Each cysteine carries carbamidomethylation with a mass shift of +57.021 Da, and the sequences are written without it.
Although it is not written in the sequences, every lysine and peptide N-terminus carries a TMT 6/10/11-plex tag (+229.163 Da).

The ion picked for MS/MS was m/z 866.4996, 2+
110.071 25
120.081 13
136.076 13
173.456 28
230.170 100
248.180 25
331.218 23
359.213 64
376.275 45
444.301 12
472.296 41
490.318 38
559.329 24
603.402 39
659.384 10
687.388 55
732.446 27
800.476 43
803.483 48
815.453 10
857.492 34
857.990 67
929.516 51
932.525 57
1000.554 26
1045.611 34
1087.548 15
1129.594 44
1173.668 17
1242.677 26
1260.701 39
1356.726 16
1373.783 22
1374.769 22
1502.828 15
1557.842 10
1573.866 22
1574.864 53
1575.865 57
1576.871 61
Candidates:
#1 ELSQIEAELNK (prob. 0.99)
Elemental formula: C70[13C]8H132N16[15N]2O25; Precursor mass error: +1.5 ppm; Intensity explained: 72%; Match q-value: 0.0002; Source protein: Nucleoporin NUP188 (NUP188, Q5SRE5); Organism: Homo sapiens; Observed mass: 1730.985 Da
Assignments:
y1 376.275
y2 490.318
y3 603.402
y4 732.446
y5 803.483
y6 932.525
y7 1045.611
y8 1173.668
y9 1260.701
y10 1373.783
b1 359.213
b2 472.296
b3 559.329
b4 687.388
b5 800.476
b6 929.516
b7 1000.554
b8 1129.594
b9 1242.677
b10 1356.726
a1 331.218
a2 444.301
prec-H2O^2+ 857.492
prec-NH3^2+ 857.990
tag ion 230.170

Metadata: Sample source (organism): Homo sapiens. Sample conditions: material: sperm from semen; clinical group: normal. Digested with trypsin. The peptide ions were fragmented by HCD; the mass spectrometer was Orbitrap Fusion.